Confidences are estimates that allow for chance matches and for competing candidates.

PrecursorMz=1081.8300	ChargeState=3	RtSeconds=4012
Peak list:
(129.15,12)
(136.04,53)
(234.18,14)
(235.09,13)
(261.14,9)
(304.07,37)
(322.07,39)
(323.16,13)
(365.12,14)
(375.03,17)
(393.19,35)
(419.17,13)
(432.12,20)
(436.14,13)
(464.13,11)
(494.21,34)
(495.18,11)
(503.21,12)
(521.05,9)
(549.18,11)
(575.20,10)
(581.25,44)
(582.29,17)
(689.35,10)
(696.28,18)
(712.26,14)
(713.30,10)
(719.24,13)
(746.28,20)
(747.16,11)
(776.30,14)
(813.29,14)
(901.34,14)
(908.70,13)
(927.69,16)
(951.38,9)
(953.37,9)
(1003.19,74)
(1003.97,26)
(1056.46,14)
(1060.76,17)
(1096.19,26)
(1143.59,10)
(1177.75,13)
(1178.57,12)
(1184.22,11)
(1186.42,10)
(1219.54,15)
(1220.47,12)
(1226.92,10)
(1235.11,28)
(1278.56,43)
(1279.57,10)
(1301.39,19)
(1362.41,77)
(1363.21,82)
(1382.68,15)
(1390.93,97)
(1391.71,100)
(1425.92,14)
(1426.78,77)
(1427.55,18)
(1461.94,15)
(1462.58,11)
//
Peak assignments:
ion	m/z
y25(2+)	1390.93
y24(2+)	1362.41
y17(2+)	1003.19
immonium Y	136.04
y5	581.25
y22(2+)	1278.56
b3	322.07
b3-H2O	304.07
b4	393.19
y4	494.21
y19(2+)	1096.19
y6	696.28
y18(2+)	1060.76
y5 M+1	582.29
y25(3+)	927.69
y27(2+)	1461.94
y11	1219.54
y2	234.18
b9	776.30
a4	365.12
y10	1056.46
a5	436.14
y20(2+)	1177.75
y24(3+)	908.70
y11 M+1	1220.47
b6-H2O	503.21
y1-H2O	129.15
b5	464.13
y4 M+1	495.18
b8	689.35
y26(3+)	951.38
y9	953.37
Assignment: ASYAAGPASNYADPYRQLQYCASVDSPYSK
ID confidence: almost certain
Alternatives: n/a
Mods: none
Chemical formula: C143H207N37O48S
Monoisotopic mass: 3242.4615 Da
Bonds covered: 17 of 29
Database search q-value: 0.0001
Precursor neutral mass: 3242.468 Da
Order taken from the database: A1-Y3, P7-A8, P14-Q19, A22-V24, P27-Y28, S29-K30

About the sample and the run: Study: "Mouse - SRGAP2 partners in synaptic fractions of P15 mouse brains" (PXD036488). Species of origin: Mus musculus. Sample conditions: strain: Swiss; material: brain synaptic membrane fraction; time: postnatal day 15; extract: co-immunoprecipitation, on-bead tryptic digest. The proteins underwent trypsin digestion. Fragment spectra were generated by HCD and measured on Orbitrap Fusion. Expect fragment mass errors of up to 0.5 m/z.